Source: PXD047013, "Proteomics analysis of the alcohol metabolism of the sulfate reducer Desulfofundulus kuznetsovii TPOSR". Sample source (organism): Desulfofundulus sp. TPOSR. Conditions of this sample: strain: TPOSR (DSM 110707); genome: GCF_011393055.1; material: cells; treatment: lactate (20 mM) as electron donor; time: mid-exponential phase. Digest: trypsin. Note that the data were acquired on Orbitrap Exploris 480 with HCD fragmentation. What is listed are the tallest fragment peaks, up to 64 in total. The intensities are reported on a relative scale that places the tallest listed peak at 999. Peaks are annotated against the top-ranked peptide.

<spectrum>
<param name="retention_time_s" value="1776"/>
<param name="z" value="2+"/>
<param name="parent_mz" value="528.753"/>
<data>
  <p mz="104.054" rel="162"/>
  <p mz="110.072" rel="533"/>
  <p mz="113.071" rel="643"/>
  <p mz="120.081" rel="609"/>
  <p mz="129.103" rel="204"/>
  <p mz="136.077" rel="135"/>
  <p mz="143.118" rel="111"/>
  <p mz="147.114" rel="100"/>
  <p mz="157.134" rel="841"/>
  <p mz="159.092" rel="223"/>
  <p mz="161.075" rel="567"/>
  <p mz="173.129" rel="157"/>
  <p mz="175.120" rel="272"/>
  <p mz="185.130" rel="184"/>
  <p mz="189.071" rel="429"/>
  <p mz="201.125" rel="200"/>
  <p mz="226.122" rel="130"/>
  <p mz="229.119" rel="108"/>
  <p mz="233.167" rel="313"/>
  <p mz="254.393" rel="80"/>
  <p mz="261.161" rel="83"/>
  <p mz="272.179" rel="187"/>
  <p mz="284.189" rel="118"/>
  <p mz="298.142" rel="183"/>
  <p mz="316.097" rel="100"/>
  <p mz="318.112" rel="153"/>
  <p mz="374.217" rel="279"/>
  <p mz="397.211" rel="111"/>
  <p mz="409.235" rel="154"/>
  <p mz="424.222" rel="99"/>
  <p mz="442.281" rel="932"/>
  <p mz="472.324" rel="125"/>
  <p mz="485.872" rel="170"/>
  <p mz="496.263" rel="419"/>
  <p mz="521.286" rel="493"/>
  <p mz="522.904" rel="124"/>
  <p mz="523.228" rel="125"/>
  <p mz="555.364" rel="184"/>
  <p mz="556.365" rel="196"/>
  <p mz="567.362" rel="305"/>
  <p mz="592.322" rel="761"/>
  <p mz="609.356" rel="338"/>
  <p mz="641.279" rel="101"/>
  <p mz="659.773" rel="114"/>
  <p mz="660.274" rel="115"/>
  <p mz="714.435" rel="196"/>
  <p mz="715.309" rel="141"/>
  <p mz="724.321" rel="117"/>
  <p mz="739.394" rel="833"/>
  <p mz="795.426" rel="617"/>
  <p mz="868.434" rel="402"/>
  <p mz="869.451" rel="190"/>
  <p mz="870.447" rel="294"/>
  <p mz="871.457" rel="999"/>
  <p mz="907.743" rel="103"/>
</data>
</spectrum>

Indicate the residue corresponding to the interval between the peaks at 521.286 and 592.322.
Peak-to-peak difference 71.036; matches alanine (A), residue mass 71.037.

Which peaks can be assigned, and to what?
104.054 -> M immonium; 120.081 -> F immonium; 161.075 -> a2+; 175.120 -> y1+; 189.071 -> b2+; 318.112 -> b3+; 374.217 -> y3+; 521.286 -> y4+; 592.322 -> y5+; 739.394 -> y6+; 868.434 -> y7+

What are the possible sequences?
GMEFAFAQR (99%)

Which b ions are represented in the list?
b2 and b3.